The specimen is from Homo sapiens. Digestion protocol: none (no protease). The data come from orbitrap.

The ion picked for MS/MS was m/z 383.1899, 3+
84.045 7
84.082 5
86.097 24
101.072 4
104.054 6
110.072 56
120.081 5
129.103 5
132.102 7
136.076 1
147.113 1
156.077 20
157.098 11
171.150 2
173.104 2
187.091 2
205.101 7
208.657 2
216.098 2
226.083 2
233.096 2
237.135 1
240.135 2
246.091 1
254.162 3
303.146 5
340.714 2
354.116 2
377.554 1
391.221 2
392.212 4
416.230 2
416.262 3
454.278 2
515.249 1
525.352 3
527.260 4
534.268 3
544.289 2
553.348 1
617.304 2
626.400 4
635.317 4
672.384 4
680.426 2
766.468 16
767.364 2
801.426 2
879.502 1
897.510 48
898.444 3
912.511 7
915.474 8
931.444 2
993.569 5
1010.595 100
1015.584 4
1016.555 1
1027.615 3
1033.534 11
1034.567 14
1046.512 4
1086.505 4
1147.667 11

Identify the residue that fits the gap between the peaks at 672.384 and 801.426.
The peaks are 129.042 apart, matching glutamate (E) with residue mass 129.043.

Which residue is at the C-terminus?
Histidine, H.

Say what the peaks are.
156.077: y1 | 303.146: y2 | 416.230: y3 | 544.289: y4 | 672.384: y5 | 801.426: y6 | 915.474: y7 | 1046.512: y8 | 233.096: b2 | 527.260: y4-NH3 | 392.212: y6-H2O++ | 898.444: y7-NH3 | 515.249: y8-NH3++ | 205.101: a2 | 84.045: immonium E-H2O | 84.082: immonium K-NH3 | 86.097: immonium L/I | 101.072: immonium Q | 104.054: immonium M | 110.072: immonium H | 120.081: immonium F

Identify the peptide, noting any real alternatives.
{"TMNEKQLFH": "confident, 99%"}
Apparently also in the isolation window: HPRMPLQRL, charge 3, m/z 383.22; its peaks: 132.102: y1 | 391.221: b3 | 416.262: y3 | 626.400: y5 | 1010.595: y8 | 1016.555: b8